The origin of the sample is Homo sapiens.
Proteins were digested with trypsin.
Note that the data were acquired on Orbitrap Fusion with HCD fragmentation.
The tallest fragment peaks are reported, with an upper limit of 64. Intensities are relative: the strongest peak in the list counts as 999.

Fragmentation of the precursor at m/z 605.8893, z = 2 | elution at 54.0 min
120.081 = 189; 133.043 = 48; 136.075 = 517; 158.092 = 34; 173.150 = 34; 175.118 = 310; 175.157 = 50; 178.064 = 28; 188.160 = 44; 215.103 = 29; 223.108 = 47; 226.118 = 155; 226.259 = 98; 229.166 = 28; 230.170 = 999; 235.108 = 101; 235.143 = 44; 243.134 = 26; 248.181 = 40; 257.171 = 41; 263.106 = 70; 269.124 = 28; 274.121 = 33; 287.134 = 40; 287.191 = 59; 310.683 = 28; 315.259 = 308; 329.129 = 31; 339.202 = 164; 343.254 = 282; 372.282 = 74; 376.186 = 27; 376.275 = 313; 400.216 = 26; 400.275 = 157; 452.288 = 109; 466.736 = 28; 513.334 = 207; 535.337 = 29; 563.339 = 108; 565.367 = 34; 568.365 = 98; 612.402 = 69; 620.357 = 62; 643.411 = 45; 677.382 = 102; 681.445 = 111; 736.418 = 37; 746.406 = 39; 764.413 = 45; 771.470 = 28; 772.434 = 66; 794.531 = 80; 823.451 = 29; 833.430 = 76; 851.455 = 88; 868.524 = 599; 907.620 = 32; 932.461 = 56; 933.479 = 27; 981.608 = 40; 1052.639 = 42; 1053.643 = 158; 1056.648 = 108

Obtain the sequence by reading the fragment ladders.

The neutral mass of the precursor (m/z 605.8893, 2+) is 1209.764 Da.

Here is the y series, read from the C-terminus and starting from water plus a proton (19.018):
y1 175.118: +156.100 = R
y? 643.411: +468.293 = residues not identified by this step
y? 771.470: +128.059 = Q
y? 868.524: +97.054 = P
From the last y ion to the intact peptide (MH+): 342.25 = L/I with the terminal +229.16

b ions read from the N-terminal end; the starting point is a proton (1.007):
b1 343.254: +342.247 = L/I with the terminal +229.16
b3 568.365: +225.111 = perhaps P + Q (order unknown)
b4 681.445: +113.080 = L/I
b5 794.531: +113.086 = L/I
b6 907.620: +113.089 = L/I
Final b -> MH+ less water: 285.14 = perhaps E + R, or V + W (order unknown)

The complement of y 175.118 lies 129.04 from b 907.620: E

With a calculated mass of 1209.765 Da, (+229.16)-IPQLLLER is the matched peptide. Telling L from I takes more than these masses.

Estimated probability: 0.99
Assigned peaks: 175.118: y1, 643.411: y5, 771.470: y6, 868.524: y7, 343.254: b1, 568.365: b3, 681.445: b4, 794.531: b5, 907.620: b6, 158.092: y1-NH3, 287.134: y2-NH3, 400.216: y3-NH3, 315.259: a1, 339.202: int. PQL, 452.288: int. PQLL, 565.367: int. PQLLL, 230.170: tag ion